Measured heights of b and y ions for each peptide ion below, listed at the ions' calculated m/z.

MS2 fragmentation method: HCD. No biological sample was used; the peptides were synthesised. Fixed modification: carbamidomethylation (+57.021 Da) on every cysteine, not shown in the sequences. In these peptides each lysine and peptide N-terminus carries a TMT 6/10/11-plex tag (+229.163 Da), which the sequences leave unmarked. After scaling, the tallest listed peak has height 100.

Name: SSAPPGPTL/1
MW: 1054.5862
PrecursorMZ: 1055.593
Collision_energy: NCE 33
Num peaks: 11
317.202 3 b1
330.202 2 y3
387.224 1 y4
404.234 10 b2
475.271 36 b3
484.277 11 y5
572.324 11 b4
581.329 100 y6
652.366 3 y7
726.398 7 b6
924.499 2 b8

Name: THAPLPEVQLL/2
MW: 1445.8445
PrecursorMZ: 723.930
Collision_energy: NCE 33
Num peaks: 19
132.102 8 y1
245.186 10 y2
331.218 3 b1
373.245 5 y3
375.229 32 b5^2
423.755 6 b6^2
468.277 15 b2
488.277 100 b7^2
537.811 69 b8^2
539.314 48 b3
601.840 90 b9^2
636.367 7 b4
658.382 15 b10^2
698.408 8 y6
749.451 97 b5
908.545 1 y8
975.546 15 b7
1074.615 21 b8
1202.673 8 b9

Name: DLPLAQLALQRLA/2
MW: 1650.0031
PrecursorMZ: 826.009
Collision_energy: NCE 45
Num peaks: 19
203.139 2 y2
345.197 100 b1
359.240 4 y3
458.281 26 b2
487.299 3 y4
555.334 9 b3
600.383 4 y5
668.418 20 b4
671.420 4 y6
739.455 14 b5
784.504 3 y7
867.514 15 b6
912.562 3 y8
980.598 3 b7
983.600 4 y9
1051.635 3 b8
1096.684 2 y10
1193.736 10 y11
1306.821 10 y12

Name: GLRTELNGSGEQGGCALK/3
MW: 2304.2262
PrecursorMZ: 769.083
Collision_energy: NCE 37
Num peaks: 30
287.192 4 b1
360.717 6 y4^2
376.276 100 y1
393.737 20 b5^2
400.276 4 b2
450.279 7 b6^2
489.360 66 y2
507.301 8 b7^2
535.811 13 b8^2
560.397 55 y3
579.327 15 b9^2
607.838 24 b10^2
672.359 77 b11^2
720.428 29 y4
736.389 61 b12^2
764.899 35 b13^2
777.449 36 y5
786.467 11 b5
793.410 22 b14^2
834.471 94 y6
873.426 40 b15^2
908.944 19 b16^2
962.529 26 y7
965.486 11 b17^2
1013.594 10 b7
1091.572 5 y8
1148.593 8 y9
1214.669 6 b10
1292.647 6 y11
1343.712 25 b11

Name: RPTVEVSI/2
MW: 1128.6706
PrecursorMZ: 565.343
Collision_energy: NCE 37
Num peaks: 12
132.102 11 y1
219.134 30 y2
318.202 2 y3
342.224 3 b4^2
386.271 8 b1
406.745 100 b5^2
456.279 27 b6^2
499.795 29 b7^2
683.440 3 b4
812.483 30 b5
911.551 9 b6
998.583 4 b7

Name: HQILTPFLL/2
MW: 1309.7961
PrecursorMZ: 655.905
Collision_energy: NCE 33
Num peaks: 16
132.102 2 y1
245.186 26 y2
361.232 21 b4^2
367.229 10 b1
392.254 3 y3
411.755 46 b5^2
460.282 46 b6^2
489.307 30 y4
495.288 26 b2
533.816 24 b7^2
590.355 9 y5
608.372 35 b3
721.456 51 b4
822.503 100 b5
1066.625 31 b7
1179.709 2 b8

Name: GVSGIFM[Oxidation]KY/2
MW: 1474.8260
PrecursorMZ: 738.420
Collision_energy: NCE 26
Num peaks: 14
287.192 29 b1
386.260 100 b2
473.292 41 b3
530.314 44 b4
539.339 40 y2
643.398 78 b5
647.883 91 b8^2
686.374 23 y3
790.466 55 b6
833.443 54 y4
937.501 22 b7
1003.548 31 y6
1090.580 72 y7
1189.649 17 y8